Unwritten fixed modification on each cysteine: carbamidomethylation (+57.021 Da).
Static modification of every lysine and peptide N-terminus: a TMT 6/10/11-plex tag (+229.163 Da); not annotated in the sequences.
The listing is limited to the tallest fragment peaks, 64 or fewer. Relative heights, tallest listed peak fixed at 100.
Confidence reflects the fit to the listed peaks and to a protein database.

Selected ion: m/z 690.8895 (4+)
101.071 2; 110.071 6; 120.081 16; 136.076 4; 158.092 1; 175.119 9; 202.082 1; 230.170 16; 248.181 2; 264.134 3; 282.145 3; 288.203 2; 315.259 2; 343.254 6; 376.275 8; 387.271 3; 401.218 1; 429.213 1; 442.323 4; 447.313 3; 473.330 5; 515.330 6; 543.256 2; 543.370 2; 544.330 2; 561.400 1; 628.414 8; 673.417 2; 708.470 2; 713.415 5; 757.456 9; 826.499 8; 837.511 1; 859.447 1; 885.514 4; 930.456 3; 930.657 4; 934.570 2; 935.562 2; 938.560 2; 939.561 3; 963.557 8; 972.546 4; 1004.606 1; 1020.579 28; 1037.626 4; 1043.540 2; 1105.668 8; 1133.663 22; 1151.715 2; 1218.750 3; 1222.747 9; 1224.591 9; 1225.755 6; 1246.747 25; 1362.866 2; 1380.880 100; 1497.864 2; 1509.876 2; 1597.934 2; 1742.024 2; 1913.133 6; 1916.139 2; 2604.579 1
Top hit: QQLNIHGLLPPSFNSQEIQVLR
Reliability: 0.99
Mods: only the fixed ones | Precursor mass error: +0.1 ppm | Share of listed intensity explained: 49% | Cleavages seen: 14 of 21 | Protein: NADP-dependent malic enzyme (ME1, P48163) | Protein's organism: Homo sapiens | Stretches of unproven order: Q1-N4, P10-N14
Assignments: [(101.071, "Q immonium"), (110.071, "H immonium"), (120.081, "F immonium"), (158.092, "y1-NH3"), (175.119, "y1"), (230.170, "tag ion"), (264.134, "PPS-H2O internal"), (282.145, "PPS internal"), (288.203, "y2"), (387.271, "y3"), (429.213, "PPSF internal"), (515.330, "y4"), (543.256, "PPSFN internal"), (628.414, "y5"), (713.415, "b4"), (757.456, "y6"), (826.499, "b5"), (885.514, "y7"), (935.562, "a6"), (963.557, "b6"), (972.546, "y8"), (1020.579, "b7"), (1105.668, "a8"), (1133.663, "b8"), (1218.750, "a9"), (1246.747, "b9"), (1509.876, "b12-H2O")]

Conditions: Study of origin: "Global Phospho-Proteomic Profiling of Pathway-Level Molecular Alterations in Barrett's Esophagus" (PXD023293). Derived from Homo sapiens. Recorded for this sample: material: esophageal biopsy; multiplexed: Barrett's esophagus, paired adjacent normal and non-Barrett's control biopsies. Peptides were generated by digestion with trypsin. The experiment used Q Exactive HF-X as its mass spectrometer. Charge deconvolution was applied to those fragments whose charge was readable.